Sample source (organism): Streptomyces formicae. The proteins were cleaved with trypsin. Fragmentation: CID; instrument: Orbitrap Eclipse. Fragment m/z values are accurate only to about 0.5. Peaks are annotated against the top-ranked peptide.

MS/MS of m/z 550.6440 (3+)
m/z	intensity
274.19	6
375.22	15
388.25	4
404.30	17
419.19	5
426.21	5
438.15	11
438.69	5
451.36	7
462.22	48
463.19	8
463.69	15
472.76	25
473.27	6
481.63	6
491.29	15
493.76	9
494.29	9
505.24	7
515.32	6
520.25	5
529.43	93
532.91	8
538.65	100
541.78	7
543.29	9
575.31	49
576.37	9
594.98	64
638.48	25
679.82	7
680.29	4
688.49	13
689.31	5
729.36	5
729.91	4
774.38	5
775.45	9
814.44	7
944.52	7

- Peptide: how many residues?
  12 residues.

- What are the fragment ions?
  274.19 (y2 +VR) | 375.22 (y3 +T) | 462.22 (y4 +S) | 575.31 (y5 +L) | 688.49 (y6 +L) | 775.45 (y7 +S) | 388.25 (y7++) | 491.29 (b1 +[TMTpro]-W) | 774.38 (b4 +PDA) | 538.65 (b7++ +TSL) | 594.98 (b8++ +L) | 638.48 (b9++ +S) | 944.52 (b6-H2O) | 472.76 (b6-H2O++) | 529.43 (b7-H2O++) | 679.82 (b10-H2O++) | 729.36 (b11-H2O++) | 576.37 (y5 M+1) | 689.31 (y6 M+1)

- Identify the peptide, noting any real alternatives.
  1. [TMTpro]-WPDATSLLSTVR [firm]

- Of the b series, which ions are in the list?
  b1, b4, b7, b8 and b9.

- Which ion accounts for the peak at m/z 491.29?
  Peak at m/z 491.29, assigned b1: the first residue (W), charge 1+.

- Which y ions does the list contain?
  y2, y3, y4, y5, y6 and y7.

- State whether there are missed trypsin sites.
  None.